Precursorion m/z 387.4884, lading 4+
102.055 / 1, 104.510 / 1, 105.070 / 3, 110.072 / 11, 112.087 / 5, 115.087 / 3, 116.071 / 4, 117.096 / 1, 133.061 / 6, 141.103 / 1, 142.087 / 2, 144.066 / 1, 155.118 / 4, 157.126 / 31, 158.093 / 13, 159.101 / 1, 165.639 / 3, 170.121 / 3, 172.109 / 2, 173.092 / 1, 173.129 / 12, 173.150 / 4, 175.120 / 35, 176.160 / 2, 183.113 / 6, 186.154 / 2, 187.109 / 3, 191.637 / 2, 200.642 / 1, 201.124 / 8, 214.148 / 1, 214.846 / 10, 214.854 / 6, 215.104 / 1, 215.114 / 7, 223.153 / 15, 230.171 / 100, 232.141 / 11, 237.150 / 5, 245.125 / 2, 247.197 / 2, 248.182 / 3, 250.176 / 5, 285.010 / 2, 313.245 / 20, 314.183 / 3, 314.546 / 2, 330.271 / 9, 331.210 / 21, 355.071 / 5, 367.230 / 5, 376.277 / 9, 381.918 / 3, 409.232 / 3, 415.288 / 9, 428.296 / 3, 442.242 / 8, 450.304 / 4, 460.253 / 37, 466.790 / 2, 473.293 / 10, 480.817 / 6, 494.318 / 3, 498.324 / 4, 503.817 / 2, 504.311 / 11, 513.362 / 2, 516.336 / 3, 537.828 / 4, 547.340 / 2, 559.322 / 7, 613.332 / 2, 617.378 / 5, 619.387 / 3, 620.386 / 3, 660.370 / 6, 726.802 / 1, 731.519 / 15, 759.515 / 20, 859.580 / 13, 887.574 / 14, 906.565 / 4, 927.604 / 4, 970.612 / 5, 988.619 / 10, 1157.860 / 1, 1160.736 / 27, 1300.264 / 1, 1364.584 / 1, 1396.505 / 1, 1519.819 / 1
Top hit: DK(+229.16)GK(+229.16)TVEVGR [99%]
PTMs: a TMT 6/10/11-plex tag on K2 and a TMT 6/10/11-plex tag on K4; Molecular formula: C61[13C]8H121N17[15N]2O20; Theoretical neutral mass: 1545.9244 Da; Mass error: +0.0 ppm; Bond coverage: 7 of 9; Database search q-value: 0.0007
What each peak is: 102.055 [Imm-E] | 112.087 [Imm-R-17] | 158.093 [y1-17] | 175.120 [y1] | 215.114 [y2-17] | 230.171 [cleaved tag] | 232.141 [y2] | 237.150 [b2^2+] | 314.183 [y3-17] | 331.210 [y3] | 442.242 [y4-18] | 460.253 [y4] | 473.293 [b2] | 498.324 [int GK(+229.16)T-18] | 516.336 [int GK(+229.16)T] | 537.828 [y8^2+] | 559.322 [y5] | 660.370 [y6] | 859.580 [a4] | 887.574 [b4] | 970.612 [b5-18] | 988.619 [b5]

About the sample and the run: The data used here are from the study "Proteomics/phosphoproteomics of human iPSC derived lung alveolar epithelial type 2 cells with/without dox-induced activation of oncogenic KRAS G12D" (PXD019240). Sample species: Homo sapiens. The sample: strain: iPSC line with NKX2-1 GFP and SFTPC tdTomato reporters; material: iPSC-derived alveolar epithelial type 2 cells; genotype: doxycycline-inducible KRAS G12D in AAVS1; extract: whole proteome; tmt mix: doxycycline vs vehicle. Enzymatic digestion was performed using trypsin. Note that the instrument was Q Exactive HF-X. Where isotope peaks gave a fragment's charge, it was converted to its singly charged m/z.